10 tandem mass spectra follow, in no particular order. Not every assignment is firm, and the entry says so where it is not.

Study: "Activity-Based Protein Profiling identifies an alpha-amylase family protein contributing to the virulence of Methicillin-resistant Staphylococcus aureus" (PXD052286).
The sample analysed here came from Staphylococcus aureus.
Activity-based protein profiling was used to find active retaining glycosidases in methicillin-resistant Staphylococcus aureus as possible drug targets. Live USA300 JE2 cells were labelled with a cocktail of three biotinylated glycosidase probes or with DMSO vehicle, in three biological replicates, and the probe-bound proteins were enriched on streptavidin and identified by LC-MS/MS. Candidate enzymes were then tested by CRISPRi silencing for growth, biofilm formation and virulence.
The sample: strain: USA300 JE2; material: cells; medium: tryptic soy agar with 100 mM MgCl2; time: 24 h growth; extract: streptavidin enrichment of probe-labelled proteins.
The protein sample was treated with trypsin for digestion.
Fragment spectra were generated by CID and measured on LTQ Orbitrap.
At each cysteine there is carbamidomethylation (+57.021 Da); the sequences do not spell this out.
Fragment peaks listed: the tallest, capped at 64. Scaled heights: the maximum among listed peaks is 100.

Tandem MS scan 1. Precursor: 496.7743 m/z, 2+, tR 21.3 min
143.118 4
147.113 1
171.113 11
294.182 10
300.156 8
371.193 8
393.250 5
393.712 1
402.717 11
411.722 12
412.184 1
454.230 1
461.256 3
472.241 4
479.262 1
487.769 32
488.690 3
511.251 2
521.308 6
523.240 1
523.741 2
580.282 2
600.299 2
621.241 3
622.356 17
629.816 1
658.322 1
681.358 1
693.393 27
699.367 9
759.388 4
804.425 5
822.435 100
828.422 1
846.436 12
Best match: AVEATQVFK [0.99]
Monoisotopic mass: 991.5338 Da | Precursor error: +0.2 ppm | Explained intensity: 93% | Source protein: Glycerol kinase (glpK, P63741) | Taxon: Staphylococcus aureus | Measured neutral mass: 991.534 Da
Peak annotations: 143.118 a2 | 147.113 y1 | 171.113 b2 | 294.182 y2 | 300.156 b3 | 371.193 b4 | 393.250 y3 | 402.717 y7-H2O^2+ | 411.722 y7^2+ | 454.230 b5-H2O | 461.256 y8^2+ | 472.241 b5 | 487.769 precursor-H2O^2+ | 521.308 y4 | 600.299 b6 | 622.356 y5 | 681.358 b7-H2O | 693.393 y6 | 699.367 b7 | 804.425 y7-H2O | 822.435 y7 | 828.422 b8-H2O | 846.436 b8

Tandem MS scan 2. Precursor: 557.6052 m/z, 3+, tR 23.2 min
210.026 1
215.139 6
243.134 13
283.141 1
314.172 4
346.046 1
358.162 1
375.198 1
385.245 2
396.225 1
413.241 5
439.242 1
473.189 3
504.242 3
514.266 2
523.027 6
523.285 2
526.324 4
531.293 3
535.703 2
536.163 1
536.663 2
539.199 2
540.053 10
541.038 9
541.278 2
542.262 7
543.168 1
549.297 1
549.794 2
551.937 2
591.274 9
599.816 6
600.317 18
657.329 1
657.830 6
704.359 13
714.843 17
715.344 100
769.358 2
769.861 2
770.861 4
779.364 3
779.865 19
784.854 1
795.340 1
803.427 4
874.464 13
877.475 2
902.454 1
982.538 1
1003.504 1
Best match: IEDDPSHPEYIVTR [0.90]
Monoisotopic mass: 1669.7948 Da | Precursor error: -0.6 ppm | Explained intensity: 16% | Measured neutral mass: 1669.794 Da
Peak annotations: 215.139 a2 | 243.134 b2 | 358.162 b3 | 439.242 y7^2+ | 473.189 b4 | 599.816 y10^2+ | 657.329 y11^2+ | 714.843 y12^2+ | 779.364 y13^2+ | 877.475 y7

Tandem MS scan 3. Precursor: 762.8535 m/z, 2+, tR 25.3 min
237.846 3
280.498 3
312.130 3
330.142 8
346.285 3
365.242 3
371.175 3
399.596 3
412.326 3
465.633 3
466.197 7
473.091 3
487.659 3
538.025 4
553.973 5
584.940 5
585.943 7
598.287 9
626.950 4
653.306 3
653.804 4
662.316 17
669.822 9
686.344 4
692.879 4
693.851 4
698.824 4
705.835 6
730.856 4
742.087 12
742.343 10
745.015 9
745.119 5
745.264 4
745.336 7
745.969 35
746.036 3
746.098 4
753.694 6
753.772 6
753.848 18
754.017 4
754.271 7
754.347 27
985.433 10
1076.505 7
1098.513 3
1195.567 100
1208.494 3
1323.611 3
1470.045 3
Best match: NSQPLNEYIDGM[Oxidation]K [0.99]
Monoisotopic mass: 1523.6926 Da | Precursor error: -0.1 ppm | Explained intensity: 54% | Measured neutral mass: 1523.692 Da
Peak annotations: 312.130 b3-H2O | 330.142 b3 | 466.197 y4 | 598.287 y10^2+ | 653.306 y11-H2O^2+ | 653.804 y11-NH3^2+ | 662.316 y11^2+ | 705.835 y12^2+ | 730.856 precursor-CH4SO^2+ | 742.343 y6 | 753.848 precursor-H2O^2+ | 754.347 precursor-NH3^2+ | 985.433 y8 | 1098.513 y9 | 1195.567 y10

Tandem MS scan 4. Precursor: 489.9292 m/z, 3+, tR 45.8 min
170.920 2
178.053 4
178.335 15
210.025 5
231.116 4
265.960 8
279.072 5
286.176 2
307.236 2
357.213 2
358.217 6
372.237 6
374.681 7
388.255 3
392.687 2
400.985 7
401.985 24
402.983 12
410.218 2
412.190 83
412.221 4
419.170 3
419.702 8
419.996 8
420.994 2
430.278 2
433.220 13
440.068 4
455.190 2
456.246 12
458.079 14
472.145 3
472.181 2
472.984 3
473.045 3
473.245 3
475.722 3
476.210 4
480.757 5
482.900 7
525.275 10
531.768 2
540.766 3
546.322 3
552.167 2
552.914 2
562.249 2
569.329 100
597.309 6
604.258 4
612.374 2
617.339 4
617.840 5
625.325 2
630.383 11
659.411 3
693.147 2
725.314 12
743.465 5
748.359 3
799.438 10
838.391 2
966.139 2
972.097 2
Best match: FSPETYLELLQK [0.90]
Monoisotopic mass: 1466.7657 Da | Precursor error: +0.1 ppm | Explained intensity: 11% | Measured neutral mass: 1466.766 Da
Peak annotations: 372.237 y6^2+ | 388.255 y3 | 562.249 b5 | 612.374 y5-H2O | 617.339 y10^2+ | 617.840 y10^2+ M+1 | 630.383 y5 | 725.314 b6 | 743.465 y6 | 838.391 b7

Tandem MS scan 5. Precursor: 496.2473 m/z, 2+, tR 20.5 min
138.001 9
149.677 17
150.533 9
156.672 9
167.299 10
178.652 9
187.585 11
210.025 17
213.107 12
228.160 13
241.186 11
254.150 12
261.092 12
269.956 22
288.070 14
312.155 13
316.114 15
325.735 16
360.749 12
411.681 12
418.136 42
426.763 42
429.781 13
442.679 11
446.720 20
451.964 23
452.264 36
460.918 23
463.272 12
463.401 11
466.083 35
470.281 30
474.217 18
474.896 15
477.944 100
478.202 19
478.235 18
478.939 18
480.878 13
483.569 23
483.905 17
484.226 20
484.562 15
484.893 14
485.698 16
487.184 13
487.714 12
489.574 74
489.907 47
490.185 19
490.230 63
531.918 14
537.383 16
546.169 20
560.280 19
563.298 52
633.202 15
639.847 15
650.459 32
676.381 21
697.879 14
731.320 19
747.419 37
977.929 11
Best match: DEAIM[Oxidation]AGIR [0.90]
Monoisotopic mass: 990.4804 Da | Precursor error: -0.4 ppm | Explained intensity: 9% | Measured neutral mass: 990.480 Da
Peak annotations: 316.114 b3 | 563.298 y5 | 676.381 y6 | 747.419 y7

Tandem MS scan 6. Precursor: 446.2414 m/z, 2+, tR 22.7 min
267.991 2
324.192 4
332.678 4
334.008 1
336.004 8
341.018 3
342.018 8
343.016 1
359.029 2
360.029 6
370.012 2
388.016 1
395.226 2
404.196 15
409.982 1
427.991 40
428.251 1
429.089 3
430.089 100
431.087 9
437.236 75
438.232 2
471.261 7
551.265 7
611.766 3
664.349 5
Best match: QVLFCPK [0.95]
Monoisotopic mass: 890.4684 Da | Precursor error: -0.2 ppm | Explained intensity: 38% | Source protein: Uncharacterized peptidase SAV1708 (SAV1708, Q99TF5) | Taxon: Staphylococcus aureus | Measured neutral mass: 890.468 Da
Peak annotations: 324.192 b3-NH3 | 332.678 y5^2+ | 404.196 y3 | 437.236 precursor-H2O^2+ | 471.261 b4-NH3 | 551.265 y4 | 664.349 y5

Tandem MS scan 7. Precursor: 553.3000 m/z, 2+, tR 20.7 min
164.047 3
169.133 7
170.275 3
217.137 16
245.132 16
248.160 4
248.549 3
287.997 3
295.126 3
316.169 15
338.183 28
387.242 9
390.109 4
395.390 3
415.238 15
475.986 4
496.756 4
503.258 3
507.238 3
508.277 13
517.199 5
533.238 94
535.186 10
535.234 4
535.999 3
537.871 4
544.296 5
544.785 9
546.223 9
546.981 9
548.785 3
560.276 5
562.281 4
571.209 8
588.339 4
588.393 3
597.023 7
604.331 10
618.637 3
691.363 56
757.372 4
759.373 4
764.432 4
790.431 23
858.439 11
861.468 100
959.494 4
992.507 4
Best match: LMAVSEQVTK [0.99]
Monoisotopic mass: 1104.5849 Da | Precursor error: +0.5 ppm | Explained intensity: 54% | Source protein: Thymidine kinase (tdk, P65230) | Taxon: Staphylococcus aureus | Measured neutral mass: 1104.585 Da
Peak annotations: 217.137 a2 | 245.132 b2 | 248.160 y2 | 316.169 b3 | 387.242 a4 | 415.238 b4 | 496.756 y9^2+ | 544.296 precursor-H2O^2+ | 544.785 precursor-NH3^2+ | 604.331 y5 | 691.363 y6 | 759.373 b7 | 790.431 y7 | 858.439 b8 | 861.468 y8 | 959.494 b9 | 992.507 y9

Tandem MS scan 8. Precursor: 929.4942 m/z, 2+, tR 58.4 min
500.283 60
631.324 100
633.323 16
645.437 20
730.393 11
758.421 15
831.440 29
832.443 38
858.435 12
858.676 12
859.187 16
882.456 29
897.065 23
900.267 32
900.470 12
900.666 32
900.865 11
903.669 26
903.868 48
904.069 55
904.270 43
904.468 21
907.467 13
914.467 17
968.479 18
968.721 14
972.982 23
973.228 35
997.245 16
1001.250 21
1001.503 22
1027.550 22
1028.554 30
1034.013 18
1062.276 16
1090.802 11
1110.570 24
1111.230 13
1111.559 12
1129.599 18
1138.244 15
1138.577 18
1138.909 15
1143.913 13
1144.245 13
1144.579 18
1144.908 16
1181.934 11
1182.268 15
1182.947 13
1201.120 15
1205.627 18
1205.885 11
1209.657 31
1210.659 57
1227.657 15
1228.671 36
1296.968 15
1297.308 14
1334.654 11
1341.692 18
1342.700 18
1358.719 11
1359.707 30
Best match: ALLDLCDLITVMPVER [0.90]
Monoisotopic mass: 1856.9740 Da | Precursor error: -0.1 ppm | Explained intensity: 20% | Source protein: Uncharacterized protein SAV1409 (SAV1409, Q99U78) | Taxon: Staphylococcus aureus | Measured neutral mass: 1856.974 Da
Peak annotations: 500.283 y4 | 631.324 y5 | 730.393 y6 | 831.440 y7 | 914.467 b8 | 1027.550 b9 | 1209.657 b11-H2O | 1227.657 b11 | 1358.719 b12

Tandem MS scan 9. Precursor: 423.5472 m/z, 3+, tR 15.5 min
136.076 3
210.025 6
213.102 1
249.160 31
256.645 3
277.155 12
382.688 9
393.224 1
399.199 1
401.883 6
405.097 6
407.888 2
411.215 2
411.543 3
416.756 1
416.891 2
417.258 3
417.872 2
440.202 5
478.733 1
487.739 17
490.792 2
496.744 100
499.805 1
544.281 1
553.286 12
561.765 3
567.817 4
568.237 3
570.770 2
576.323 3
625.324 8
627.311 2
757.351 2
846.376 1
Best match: YIIDHDLHDK [0.99]
Monoisotopic mass: 1267.6197 Da | Precursor error: +0.1 ppm | Explained intensity: 78% | Source protein: Putative formate dehydrogenase SAV2309 (SAV2309, Q931G2) | Taxon: Staphylococcus aureus | Measured neutral mass: 1267.620 Da
Peak annotations: 136.076 imm. Y | 249.160 a2 | 256.645 y4^2+ | 277.155 b2 | 382.688 y6^2+ | 399.199 y3 | 417.872 precursor-NH3^3+ | 440.202 y7^2+ | 487.739 y8-H2O^2+ | 496.744 y8^2+ | 544.281 y9-H2O^2+ | 553.286 y9^2+ | 561.765 b9^2+ | 627.311 y5 | 757.351 b6

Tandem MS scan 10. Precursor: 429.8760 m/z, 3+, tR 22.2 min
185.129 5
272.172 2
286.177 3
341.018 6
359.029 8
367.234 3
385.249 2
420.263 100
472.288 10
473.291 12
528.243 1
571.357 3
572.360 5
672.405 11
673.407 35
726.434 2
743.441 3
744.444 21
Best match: TIYYAMNGQAR [0.60]; alternatively something else [0.40]
Measured neutral mass: 1286.606 Da
Peak annotations: 528.243 y5-NH3